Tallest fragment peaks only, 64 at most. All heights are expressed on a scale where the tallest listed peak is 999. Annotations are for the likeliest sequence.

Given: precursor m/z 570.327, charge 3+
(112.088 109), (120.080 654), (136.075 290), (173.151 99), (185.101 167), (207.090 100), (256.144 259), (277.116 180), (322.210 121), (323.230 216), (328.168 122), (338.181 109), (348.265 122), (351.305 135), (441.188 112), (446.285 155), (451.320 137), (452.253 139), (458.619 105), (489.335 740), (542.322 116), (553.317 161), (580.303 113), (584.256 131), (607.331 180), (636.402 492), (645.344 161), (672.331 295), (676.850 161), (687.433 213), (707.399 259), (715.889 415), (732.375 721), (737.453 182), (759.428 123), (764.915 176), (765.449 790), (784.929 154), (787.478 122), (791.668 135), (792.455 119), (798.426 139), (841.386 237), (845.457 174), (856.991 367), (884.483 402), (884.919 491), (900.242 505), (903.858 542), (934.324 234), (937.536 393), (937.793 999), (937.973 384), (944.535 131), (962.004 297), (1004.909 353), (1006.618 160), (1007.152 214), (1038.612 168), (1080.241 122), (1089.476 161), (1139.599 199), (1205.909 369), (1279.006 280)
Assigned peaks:
y5 645.344
y6 732.375
y7 845.457
y8 944.535
b2 489.335
b3 636.402
b4 765.449
a4 737.453
int(ISH) 338.181
immonium R-NH3 112.088
immonium F 120.080
Match: (tmtpro)-ALFEVISHSFVR
Estimated confidence: high
Formula: C74[13C]7H126N18[15N]2O20 | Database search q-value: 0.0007 | From protein: Sorting nexin-27 (SNX27, Q96L92) | Species: Homo sapiens | Observed mass: 1707.959 Da | Termini: one end was not made by the enzyme | Order not fixed by the main ion series: A1-L2, H8-R12

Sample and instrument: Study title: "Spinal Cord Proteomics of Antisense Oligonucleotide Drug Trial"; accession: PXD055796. Derived from Homo sapiens. Conditions of this sample: run type: fraction series; material: spinal cord tissue; extract: high-pH reversed-phase peptide fraction; fraction: 43. Cleavage enzyme: trypsin. The mass spectrometer used was Orbitrap Astral, with HCD as the fragmentation method.